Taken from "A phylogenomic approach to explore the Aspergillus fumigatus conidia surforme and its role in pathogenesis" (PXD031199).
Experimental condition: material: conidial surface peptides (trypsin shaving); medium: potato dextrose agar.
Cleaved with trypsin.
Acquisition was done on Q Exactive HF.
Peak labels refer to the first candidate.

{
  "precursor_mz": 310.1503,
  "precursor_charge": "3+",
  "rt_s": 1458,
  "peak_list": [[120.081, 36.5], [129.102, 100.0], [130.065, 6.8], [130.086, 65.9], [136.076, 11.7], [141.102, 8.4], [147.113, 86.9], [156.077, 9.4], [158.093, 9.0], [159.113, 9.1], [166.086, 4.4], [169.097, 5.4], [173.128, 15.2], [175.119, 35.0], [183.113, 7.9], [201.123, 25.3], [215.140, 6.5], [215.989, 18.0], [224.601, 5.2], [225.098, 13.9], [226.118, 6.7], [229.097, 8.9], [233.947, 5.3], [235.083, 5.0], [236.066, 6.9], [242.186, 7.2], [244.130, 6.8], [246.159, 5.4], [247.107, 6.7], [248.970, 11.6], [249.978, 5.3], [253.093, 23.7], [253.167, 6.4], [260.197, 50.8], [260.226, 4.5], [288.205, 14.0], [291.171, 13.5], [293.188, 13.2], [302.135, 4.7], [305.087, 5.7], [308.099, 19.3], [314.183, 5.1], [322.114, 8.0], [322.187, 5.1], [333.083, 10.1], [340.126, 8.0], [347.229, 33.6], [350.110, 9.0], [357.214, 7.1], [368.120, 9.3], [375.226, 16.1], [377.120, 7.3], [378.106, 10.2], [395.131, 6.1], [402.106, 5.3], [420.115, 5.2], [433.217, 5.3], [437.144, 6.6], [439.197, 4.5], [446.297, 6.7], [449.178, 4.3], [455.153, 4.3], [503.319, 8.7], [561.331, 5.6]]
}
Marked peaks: 147.113: y1 +K, 260.197: y2 +I, 375.226: y3 +D, 561.331: y5 +SV, 368.120: b3 +DDH, 455.153: b4 +S, 129.102: y1-H2O, 130.086: y1-NH3, 242.186: y2-H2O, 357.214: y3-H2O, 350.110: b3-H2O, 437.144: b4-H2O, 340.126: a3, 302.135: internal-SVD, 439.197: internal-DHSV
Matches:
- DDHSVDIK (low)
- DDHSVDLK (low)
Observed mass: 927.429 Da